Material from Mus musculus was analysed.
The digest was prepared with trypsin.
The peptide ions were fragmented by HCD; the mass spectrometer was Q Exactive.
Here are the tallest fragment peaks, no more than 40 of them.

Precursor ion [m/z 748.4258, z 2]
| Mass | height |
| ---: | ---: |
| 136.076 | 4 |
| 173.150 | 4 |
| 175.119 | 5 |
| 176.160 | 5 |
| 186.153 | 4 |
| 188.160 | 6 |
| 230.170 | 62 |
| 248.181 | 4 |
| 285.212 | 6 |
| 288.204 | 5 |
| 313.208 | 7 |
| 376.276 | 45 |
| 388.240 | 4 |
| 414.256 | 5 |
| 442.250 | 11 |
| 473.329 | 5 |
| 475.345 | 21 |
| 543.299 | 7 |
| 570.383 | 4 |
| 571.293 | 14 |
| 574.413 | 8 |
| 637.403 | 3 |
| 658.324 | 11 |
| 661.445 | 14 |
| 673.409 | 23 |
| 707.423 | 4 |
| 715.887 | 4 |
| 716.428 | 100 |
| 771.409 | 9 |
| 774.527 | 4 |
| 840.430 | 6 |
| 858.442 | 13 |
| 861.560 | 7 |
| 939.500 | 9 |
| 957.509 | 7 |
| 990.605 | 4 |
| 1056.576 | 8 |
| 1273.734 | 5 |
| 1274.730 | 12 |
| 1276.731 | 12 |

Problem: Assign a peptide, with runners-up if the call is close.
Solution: [TMT6plex]-M[Oxidation]EESLSVVK[TMT6plex] [99%]

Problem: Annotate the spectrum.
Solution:
* 230.170 = cleaved tag
* 376.276 = y1
* 442.250 = b2-CH4SO
* 475.345 = y2
* 571.293 = b3-CH4SO
* 574.413 = y3
* 658.324 = b4-CH4SO
* 661.445 = y4
* 716.428 = precursor-CH4SO 2+
* 771.409 = b5-CH4SO
* 774.527 = y5
* 858.442 = b6-CH4SO
* 861.560 = y6
* 957.509 = b7-CH4SO
* 990.605 = y7
* 1056.576 = b8-CH4SO